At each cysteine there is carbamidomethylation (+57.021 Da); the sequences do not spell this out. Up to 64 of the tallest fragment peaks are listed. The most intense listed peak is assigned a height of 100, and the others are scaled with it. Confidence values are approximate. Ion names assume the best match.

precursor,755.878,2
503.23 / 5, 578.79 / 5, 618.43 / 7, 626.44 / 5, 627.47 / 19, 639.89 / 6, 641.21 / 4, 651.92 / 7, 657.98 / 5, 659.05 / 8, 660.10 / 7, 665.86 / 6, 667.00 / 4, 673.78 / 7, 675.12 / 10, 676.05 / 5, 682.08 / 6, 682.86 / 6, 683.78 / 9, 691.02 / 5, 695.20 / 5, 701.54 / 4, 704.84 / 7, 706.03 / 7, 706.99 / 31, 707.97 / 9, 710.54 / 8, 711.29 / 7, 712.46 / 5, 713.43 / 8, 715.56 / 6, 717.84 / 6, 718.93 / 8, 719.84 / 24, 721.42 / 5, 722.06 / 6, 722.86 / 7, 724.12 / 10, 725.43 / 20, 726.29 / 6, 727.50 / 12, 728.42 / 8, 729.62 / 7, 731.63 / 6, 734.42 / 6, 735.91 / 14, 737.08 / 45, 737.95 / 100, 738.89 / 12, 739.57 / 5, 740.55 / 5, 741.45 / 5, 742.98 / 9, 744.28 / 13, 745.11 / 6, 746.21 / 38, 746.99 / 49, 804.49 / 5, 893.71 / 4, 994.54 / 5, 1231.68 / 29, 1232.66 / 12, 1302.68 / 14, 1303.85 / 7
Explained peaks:
m/z 503.23: y4
m/z 804.49: y7
m/z 1231.68: y12
m/z 1302.68: y13
m/z 746.99: prec-18^2
m/z 1232.66: y12+i
m/z 1303.85: y13+i
Best hit: HAAPATSASVDDQIK
Confidence: high, 99%
Matched intensity: 16%
Observed mass: 1509.741 Da
Order not fixed by the main ion series: H1-A2, P4-A8, S9-D11, D12-K15

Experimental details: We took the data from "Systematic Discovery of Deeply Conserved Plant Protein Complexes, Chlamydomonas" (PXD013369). Species of origin: Chlamydomonas reinhardtii. Conditions of this sample: run type: fraction series; material: whole cells; fraction: 50. Peptides were produced with trypsin as the protease. Fragmentation used: CID. Expect fragment mass errors of up to 0.5 m/z.